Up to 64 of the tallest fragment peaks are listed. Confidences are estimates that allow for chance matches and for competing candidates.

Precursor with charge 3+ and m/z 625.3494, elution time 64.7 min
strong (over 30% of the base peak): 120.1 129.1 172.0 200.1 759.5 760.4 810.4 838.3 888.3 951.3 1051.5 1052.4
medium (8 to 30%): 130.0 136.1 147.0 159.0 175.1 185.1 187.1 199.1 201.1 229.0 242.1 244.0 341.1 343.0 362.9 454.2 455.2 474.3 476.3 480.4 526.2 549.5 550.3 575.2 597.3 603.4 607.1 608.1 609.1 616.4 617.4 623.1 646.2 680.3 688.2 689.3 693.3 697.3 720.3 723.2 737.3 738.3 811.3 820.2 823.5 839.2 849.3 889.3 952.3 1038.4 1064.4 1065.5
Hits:
* DLKPENLLIDDKGYLK [99%]
Modified residues: none; Chemical formula: C85H140N20O27; Calculated monoisotopic mass: 1873.0197 Da; Share of listed intensity explained: 37%; Bond coverage: 11 of 15; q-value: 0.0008; Observed mass: 1873.026 Da
Matched peaks: y1 147.0 | y5 608.1 | y6 723.2 | y7 838.3 | y8 951.3 | y8²⁺ 476.3 | y9 1064.4 | y11²⁺ 646.2 | y13²⁺ 759.5 | y14²⁺ 823.5 | b2 229.0 | b4 454.2 | b6 697.3 | b7 810.4 | y1-H2O 129.1 | y2-H2O 242.1 | b7+i 811.3 | y7+i 839.2 | y8+i 952.3

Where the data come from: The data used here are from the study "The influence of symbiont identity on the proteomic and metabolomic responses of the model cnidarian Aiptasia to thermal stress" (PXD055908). Source species: Exaiptasia diaphana. The sample: material: host tissue fraction (symbionts removed). Proteins were digested with trypsin. MS2 spectra: HCD, acquired on Orbitrap Fusion Lumos. MS2 resolution: low (0.5 m/z tolerance).